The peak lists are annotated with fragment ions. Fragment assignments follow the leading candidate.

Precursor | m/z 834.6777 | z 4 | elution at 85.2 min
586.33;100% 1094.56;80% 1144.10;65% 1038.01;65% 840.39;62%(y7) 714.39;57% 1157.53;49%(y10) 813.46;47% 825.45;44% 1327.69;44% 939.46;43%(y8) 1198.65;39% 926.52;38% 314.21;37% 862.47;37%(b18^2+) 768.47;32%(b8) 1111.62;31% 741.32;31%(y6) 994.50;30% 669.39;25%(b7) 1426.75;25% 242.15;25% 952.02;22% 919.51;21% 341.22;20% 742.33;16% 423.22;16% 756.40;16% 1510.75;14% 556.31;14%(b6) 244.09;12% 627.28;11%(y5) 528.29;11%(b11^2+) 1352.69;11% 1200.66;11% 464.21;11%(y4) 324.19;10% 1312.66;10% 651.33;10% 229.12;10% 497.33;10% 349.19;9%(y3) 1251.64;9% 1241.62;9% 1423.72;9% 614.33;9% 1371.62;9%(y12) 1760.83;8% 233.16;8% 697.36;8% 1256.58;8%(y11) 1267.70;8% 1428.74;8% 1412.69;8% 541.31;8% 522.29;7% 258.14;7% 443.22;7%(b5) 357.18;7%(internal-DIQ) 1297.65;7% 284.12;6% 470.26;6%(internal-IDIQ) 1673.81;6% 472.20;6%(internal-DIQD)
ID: AGAKDILVATDVAGRGIDIQDVSMVVNYDMAK 90%
Modified residues: none
Calculated monoisotopic mass: 3334.6901 Da
Explained intensity: 26%
Bond coverage: 15 of 31
Protein's organism: Mus musculus

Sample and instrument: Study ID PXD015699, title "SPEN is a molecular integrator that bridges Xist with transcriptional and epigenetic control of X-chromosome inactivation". Origin (species): Mus musculus. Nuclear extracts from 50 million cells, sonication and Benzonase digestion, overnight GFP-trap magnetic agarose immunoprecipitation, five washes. Sample conditions: material: nuclear extract; extract: GFP-trap immunoprecipitate. The peptides result from digestion with trypsin. The fragmentation method was HCD, and the measurements were made on Q Exactive HF-X.